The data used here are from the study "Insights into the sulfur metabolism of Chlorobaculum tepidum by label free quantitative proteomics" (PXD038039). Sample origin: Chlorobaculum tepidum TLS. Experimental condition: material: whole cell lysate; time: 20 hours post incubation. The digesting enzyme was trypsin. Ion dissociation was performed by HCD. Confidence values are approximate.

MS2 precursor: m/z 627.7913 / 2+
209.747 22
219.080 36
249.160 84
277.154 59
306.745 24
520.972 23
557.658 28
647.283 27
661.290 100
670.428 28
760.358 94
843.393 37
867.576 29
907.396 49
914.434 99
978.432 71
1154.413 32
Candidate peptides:
#1 LYAM(ox)VQENDR | 90%
Formula: C52H83N15O19S; Precursor error: -2.4 ppm; Explained intensity: 75%; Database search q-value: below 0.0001; From protein: Membrane-bound lytic murein transglycosylase, putative (CT0979, Q8KDR6); Position in protein: 414-423; Organism: Chlorobaculum tepidum; Residues the ladder does not order: L1-Y2, Q6-R10
Ions assigned: 661.29 [y5+], 760.36 [y6+], 907.40 [y7+], 978.43 [y8+], 277.15 [b2+], 843.39 [y7-CH4SO+], 914.43 [y8-CH4SO+], 249.16 [a2+], 219.08 [int(AM(ox))]